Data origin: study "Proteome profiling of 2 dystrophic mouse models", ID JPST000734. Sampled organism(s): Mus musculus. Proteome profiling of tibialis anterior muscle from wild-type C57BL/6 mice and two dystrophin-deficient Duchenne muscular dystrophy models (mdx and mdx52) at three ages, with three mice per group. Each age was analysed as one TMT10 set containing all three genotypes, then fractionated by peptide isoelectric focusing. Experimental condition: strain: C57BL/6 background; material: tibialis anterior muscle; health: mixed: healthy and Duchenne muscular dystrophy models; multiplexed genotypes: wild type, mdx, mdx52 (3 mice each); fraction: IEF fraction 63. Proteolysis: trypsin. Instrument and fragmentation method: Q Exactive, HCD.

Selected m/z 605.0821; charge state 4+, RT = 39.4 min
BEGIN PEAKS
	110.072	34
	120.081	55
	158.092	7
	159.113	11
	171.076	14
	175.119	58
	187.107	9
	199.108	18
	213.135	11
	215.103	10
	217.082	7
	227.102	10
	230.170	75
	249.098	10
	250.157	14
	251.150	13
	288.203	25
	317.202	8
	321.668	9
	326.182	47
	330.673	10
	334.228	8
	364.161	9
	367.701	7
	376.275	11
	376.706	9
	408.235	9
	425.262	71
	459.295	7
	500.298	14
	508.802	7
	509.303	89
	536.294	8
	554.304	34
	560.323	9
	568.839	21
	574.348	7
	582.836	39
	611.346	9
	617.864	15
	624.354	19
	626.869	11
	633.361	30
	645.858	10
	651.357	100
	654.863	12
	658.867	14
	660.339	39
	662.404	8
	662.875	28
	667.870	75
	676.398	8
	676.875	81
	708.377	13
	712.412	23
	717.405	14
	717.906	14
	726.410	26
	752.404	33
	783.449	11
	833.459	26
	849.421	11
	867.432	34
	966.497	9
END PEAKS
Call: [TMT6plex]-SK[Succinyl]DK[TMT6plex]FTSVVDTPEHLR
Posterior probability: 0.85
Other contenders: other (confidence 0.15)
Modifications: a TMT 6/10/11-plex tag on the N-terminus, succinylation on K2 and a TMT 6/10/11-plex tag on K4 | Monoisotopic mass: 2416.3004 Da | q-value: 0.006 | Protein: Nebulin (Neb, A0A571BF58) | Position in protein: 6207-6222 | Taxon: Mus musculus | Residues whose order the peaks leave open: K2-D3
Assignments: {"immonium H": 110.072, "immonium F": 120.081, "y1-17": 158.092, "int SV-28": 159.113, "y1": 175.119, "int SV": 187.107, "int TP": 199.108, "y3(2+)": 213.135, "int VD": 215.103, "int DT": 217.082, "int PE": 227.102, "cleaved tag": 230.170, "int HL": 251.150, "y2": 288.203, "b1": 317.202, "b3-18(2+)": 321.668, "y5(2+)": 326.182, "b3(2+)": 330.673, "int PEH": 364.161, "y6-18(2+)": 367.701, "y6(2+)": 376.706, "y3-17": 408.235, "y3": 425.262, "b4-18(2+)": 500.298, "b4(2+)": 509.303, "y4-18": 536.294, "y4": 554.304, "b5(2+)": 582.836, "b6-18(2+)": 624.354, "b6(2+)": 633.361, "y5": 651.357, "b3": 660.339, "b7-18(2+)": 667.870, "b7(2+)": 676.875, "b8-18(2+)": 717.405, "b8-18(2+)+i": 717.906, "b8(2+)": 726.410, "y6": 752.404, "b10(2+)": 833.459, "y7-18": 849.421, "y7": 867.432, "y8": 966.497}